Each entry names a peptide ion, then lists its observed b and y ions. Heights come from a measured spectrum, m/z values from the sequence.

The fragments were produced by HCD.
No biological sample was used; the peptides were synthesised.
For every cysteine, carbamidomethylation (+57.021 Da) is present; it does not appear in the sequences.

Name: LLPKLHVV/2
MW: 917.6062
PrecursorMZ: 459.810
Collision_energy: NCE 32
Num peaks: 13
118.086 3 y1
217.155 11 y2
227.175 24 b2
346.726 100 y6^2+
351.737 4 b6^2+
354.214 30 y3
403.268 8 y7^2+
467.298 17 y4
565.407 2 b5
595.393 13 y5
692.445 91 y6
702.466 12 b6
805.529 2 y7

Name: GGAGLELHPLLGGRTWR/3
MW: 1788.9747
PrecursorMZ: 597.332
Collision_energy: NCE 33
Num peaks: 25
115.050 3 b2
175.119 7 y1
186.087 7 b3
243.109 17 b4
338.188 1 y5^2+
356.193 4 b5
361.198 1 y2
366.699 2 y6^2+
423.241 2 y7^2+
462.246 2 y3
473.261 3 b10^2+
479.783 3 y8^2+
485.235 2 b6
528.309 100 y9^2+
596.839 65 y10^2+
598.320 1 b7
653.381 55 y11^2+
717.902 76 y12^2+
732.390 2 y6
735.378 4 b8
774.444 18 y13^2+
802.955 34 y14^2+
838.473 5 y15^2+
845.474 2 y7
1055.611 11 y9

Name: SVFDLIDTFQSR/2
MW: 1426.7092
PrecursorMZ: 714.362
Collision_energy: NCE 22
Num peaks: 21
175.119 3 y1
187.108 28 b2
262.151 13 y2
334.176 11 b3
390.210 13 y3
449.203 24 b4
490.264 4 y8^2+
537.278 18 y4
562.287 39 b5
621.312 58 y10^2+
638.326 21 y5
675.371 20 b6
753.353 100 y6
790.398 6 b7
866.437 72 y7
891.446 5 b8
979.521 18 y8
1038.514 2 b9
1094.548 21 y9
1166.573 2 b10
1241.616 22 y10

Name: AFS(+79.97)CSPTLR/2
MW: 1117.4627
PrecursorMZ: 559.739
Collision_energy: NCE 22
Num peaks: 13
175.119 17 y1
219.113 48 b2
288.203 4 y2
386.111 22 b3
389.251 6 y3
450.686 14 y7^2+
486.303 65 y4
524.220 30 y8^2+
546.142 4 b4
573.336 50 y5
633.174 6 b5
733.366 36 y6
900.365 100 y7

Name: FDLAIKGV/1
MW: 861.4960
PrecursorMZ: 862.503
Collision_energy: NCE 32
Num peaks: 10
263.103 16 b2
303.203 76 y3
376.187 82 b3
416.287 16 y4
447.224 100 b4
487.324 5 y5
560.308 16 b5
600.408 9 y6
688.403 2 b6
745.424 14 b7

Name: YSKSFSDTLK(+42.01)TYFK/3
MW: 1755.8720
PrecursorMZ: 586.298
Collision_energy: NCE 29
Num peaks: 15
147.113 18 y1
251.103 4 b2
294.181 40 y2
364.703 13 y5^2+
408.182 7 b7^2+
421.245 13 y6^2+
457.245 19 y3
458.706 7 b8^2+
558.292 58 y4
700.330 5 b6
728.398 100 y5
815.357 15 b7
841.482 27 y6
916.405 19 b8
1029.489 5 b9

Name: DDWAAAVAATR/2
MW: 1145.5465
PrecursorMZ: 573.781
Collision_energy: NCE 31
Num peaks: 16
175.119 9 y1
231.061 6 b2
276.167 4 y2
347.204 9 y3
417.140 35 b3
418.241 32 y4
458.754 2 y9^2+
488.178 22 b4
517.309 35 y5
559.215 11 b5
588.346 63 y6
630.252 7 b6
659.383 100 y7
729.320 1 b7
730.421 70 y8
916.500 6 y9

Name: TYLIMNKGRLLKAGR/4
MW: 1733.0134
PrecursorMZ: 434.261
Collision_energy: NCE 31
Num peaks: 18
175.119 10 y1
232.140 2 y2
265.118 11 b2
303.178 4 y3
371.572 3 y10^3+
378.202 2 b3
415.252 15 y11^3+
431.272 4 y4
435.785 12 y8^2+
452.947 27 y12^3+
490.641 43 y13^3+
499.833 10 y9^2+
544.357 1 y5
544.996 9 y14^3+
556.854 30 y10^2+
622.374 100 y11^2+
678.916 36 y12^2+
735.458 4 y13^2+

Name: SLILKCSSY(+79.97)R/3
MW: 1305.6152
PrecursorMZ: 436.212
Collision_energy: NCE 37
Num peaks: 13
175.119 14 y1
201.123 19 b2
314.207 1 b3
376.625 3 y5^2+
418.149 4 y2
440.673 34 y6^2+
497.215 8 y7^2+
505.181 13 y3
553.757 2 y8^2+
592.213 56 y4
752.243 100 y5
880.338 38 y6
993.422 8 y7

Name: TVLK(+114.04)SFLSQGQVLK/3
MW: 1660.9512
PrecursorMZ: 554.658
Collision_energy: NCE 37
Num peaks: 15
147.113 31 y1
201.123 81 b2
244.166 15 y4^2+
260.197 29 y2
314.207 5 b3
359.265 19 y3
487.324 5 y4
544.345 65 y5
672.404 20 y6
674.883 4 y11^2+
759.436 100 y7
790.446 6 b6
872.520 25 y8
1019.588 19 y9
1106.620 60 y10

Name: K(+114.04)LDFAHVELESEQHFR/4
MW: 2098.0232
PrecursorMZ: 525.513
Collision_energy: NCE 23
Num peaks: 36
175.119 3 y1
230.127 8 y3^2+
294.156 21 y4^2+
322.187 13 y2
356.229 14 b2
358.677 1 y5^2+
402.193 18 y6^2+
413.714 51 b6^2+
425.211 5 y10^3+
459.246 26 y3
463.248 26 b7^2+
466.715 4 y7^2+
470.897 20 y11^3+
471.256 19 b3
494.576 6 y12^3+
504.916 2 b12^3+
523.257 17 y8^2+
527.769 14 b8^2+
543.599 39 y13^3+
581.941 100 y14^3+
584.311 10 b9^2+
587.305 15 y4
587.778 49 y9^2+
593.288 11 b14^3+
619.636 32 y15^3+
637.312 54 y10^2+
648.833 24 b10^2+
689.362 12 b5
692.349 13 b11^2+
705.842 6 y11^2+
756.870 17 b12^2+
803.379 5 y6
820.899 4 b13^2+
826.421 3 b6
872.408 3 y14^2+
928.950 3 y15^2+

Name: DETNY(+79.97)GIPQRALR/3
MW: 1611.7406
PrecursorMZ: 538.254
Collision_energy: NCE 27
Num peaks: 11
175.119 2 y1
245.077 23 b2
346.124 4 b3
370.730 37 y6^2+
427.272 2 y7^2+
455.783 24 y8^2+
577.298 27 y9^2+
634.319 47 y10^2+
684.843 100 y11^2+
703.197 2 b5
740.453 6 y6

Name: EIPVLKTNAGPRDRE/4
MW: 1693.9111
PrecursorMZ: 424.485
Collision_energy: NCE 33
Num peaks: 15
148.060 2 y1
243.134 5 b2
304.162 9 y2
365.186 5 y6^2+
381.867 9 y10^3+
400.704 9 y7^2+
419.188 2 y3
419.562 18 y11^3+
452.585 21 y12^3+
457.726 12 y8^2+
484.935 29 y13^3+
508.249 57 y9^2+
572.297 71 y10^2+
628.839 100 y11^2+
678.373 25 y12^2+

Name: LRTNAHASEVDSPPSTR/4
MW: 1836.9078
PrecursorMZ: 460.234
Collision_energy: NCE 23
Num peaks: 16
279.156 25 y5^2+
322.672 2 y6^2+
363.199 4 y3
382.712 2 b7^2+
426.228 2 b8^2+
427.878 1 b12^3+
460.251 100 y4
490.749 16 b9^2+
540.283 12 b10^2+
557.304 11 y5
597.797 36 b11^2+
641.313 39 b12^2+
641.805 20 y12^2+
644.336 3 y6
693.379 1 b6
764.416 1 b7